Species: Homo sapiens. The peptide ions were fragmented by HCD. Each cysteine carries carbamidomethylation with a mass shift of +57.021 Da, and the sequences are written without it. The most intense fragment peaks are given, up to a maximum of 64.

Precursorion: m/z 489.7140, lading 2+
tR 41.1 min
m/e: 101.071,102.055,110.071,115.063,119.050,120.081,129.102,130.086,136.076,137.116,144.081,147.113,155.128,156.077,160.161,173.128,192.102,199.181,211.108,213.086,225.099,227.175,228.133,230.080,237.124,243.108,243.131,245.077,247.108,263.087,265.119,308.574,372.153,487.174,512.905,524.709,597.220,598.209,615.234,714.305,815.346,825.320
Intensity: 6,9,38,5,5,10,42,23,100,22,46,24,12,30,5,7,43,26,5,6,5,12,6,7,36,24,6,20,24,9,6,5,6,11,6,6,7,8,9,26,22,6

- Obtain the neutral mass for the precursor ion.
  First m/z − 1.00728, then × 2: 977.413 Da.

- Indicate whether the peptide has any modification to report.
  No modification to report.

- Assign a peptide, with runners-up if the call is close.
  YTVQDESH
Probability: 99%

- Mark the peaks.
  156.077 -> y1 +H, 243.108 -> y2 +S, 372.153 -> y3 +E, 487.174 -> y4 +D, 615.234 -> y5 +Q, 714.305 -> y6 +V, 815.346 -> y7 +T, 265.119 -> b2 +YT, 225.099 -> y2-H2O, 597.220 -> y5-H2O, 598.209 -> y5-NH3, 247.108 -> b2-H2O, 237.124 -> a2, 228.133 -> internal VQ, 245.077 -> internal DE, 101.071 -> imm(Q), 102.055 -> imm(E), 110.071 -> imm(H), 136.076 -> imm(Y)

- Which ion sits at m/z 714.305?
  The peak at m/z 714.305 is the ion y6, which here means the last 6 residues (VQDESH), charge 1+.

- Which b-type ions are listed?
  b2.

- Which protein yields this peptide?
  Small ribosomal subunit protein RACK1 (RACK1, P63244), residues 140 to 147.